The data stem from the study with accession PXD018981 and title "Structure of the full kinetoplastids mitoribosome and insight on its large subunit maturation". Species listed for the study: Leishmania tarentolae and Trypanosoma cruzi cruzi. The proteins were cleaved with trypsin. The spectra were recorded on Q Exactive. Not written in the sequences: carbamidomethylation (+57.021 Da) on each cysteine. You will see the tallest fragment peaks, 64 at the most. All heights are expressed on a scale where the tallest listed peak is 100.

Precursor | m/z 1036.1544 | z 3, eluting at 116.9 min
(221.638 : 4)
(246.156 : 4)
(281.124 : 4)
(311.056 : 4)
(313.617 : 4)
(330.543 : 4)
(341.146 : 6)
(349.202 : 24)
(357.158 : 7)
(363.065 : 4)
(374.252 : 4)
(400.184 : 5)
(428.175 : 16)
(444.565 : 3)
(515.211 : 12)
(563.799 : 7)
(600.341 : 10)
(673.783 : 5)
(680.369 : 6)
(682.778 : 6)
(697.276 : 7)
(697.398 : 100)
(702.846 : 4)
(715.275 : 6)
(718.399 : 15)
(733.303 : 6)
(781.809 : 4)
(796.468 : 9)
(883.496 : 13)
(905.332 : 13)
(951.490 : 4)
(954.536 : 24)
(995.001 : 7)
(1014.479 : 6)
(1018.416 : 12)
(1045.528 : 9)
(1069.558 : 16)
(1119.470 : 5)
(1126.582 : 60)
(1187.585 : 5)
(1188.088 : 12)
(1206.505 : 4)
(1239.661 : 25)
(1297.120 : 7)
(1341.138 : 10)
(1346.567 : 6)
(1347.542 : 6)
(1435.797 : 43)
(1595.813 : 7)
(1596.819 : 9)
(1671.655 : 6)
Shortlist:
#1 SPNESSMGDITSGTFCPVIGDASVPPEKAR, 99%
Mass error: +1.0 ppm | Share of listed intensity explained: 84% | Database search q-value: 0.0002 | Order not shown by the fragments: S1-E4, S6-M7, G8-D9, G13-F15, P17-V18, P26-E27, A29-R30
Peaks accounted for: y2 246.156; y3 374.252; y5 600.341; y6 697.398; y6^2 349.202; y7 796.468; y8 883.496; y9 954.536; y10 1069.558; y11 1126.582; y11^2 563.799; y12 1239.661; y14 1435.797; y14^2 718.399; y15 1595.813; y23^2 1187.585; b4 428.175; b5 515.211; b9 905.332; b10 1018.416; b11 1119.470; b12 1206.505; b16 1671.655; y6-NH3 680.369; b3-H2O 281.124; b7-H2O 715.275; b14-H2O 1346.567; b14-NH3 1347.542; a4 400.184; PNE internal 341.146; CPV internal 357.158; y23^2 M+1 1188.088; y15 M+1 1596.819